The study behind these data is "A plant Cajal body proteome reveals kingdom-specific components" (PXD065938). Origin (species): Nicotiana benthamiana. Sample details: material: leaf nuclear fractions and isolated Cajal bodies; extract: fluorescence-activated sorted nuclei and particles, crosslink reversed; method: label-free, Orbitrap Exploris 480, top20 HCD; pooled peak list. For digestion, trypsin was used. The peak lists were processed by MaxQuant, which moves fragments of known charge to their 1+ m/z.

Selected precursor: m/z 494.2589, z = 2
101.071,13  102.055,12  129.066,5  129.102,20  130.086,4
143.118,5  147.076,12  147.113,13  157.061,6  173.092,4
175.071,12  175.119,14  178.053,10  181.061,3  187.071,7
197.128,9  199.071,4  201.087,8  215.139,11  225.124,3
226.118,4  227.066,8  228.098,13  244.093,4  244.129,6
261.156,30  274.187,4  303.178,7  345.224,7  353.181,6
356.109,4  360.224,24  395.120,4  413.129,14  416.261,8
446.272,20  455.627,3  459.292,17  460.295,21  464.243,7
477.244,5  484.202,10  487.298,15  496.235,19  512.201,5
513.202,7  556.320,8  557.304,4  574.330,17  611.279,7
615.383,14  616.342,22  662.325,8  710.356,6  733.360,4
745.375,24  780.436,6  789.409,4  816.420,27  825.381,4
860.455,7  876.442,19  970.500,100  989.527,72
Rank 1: QDEGVVVNK
Probability correct: 0.99
Next best: none in contention
PTMs: none
Formula: C41H70N12O16
Precursor error: -0.0 ppm
Share of listed intensity explained: 24%
Stretches of unproven order: Q1-D2, G4-V5
Labelled peaks: 261.156: y2, 360.224: y3, 129.102: y1-H2O, 459.292: y4, 413.129: b4-NH3, 615.383: y6, 101.071: a1, 147.113: y1, 102.055: E immonium, 227.066: b2-NH3, 244.129: y2-NH3, 512.201: b5-NH3, 130.086: y1-NH3, 244.093: b2, 356.109: b3-NH3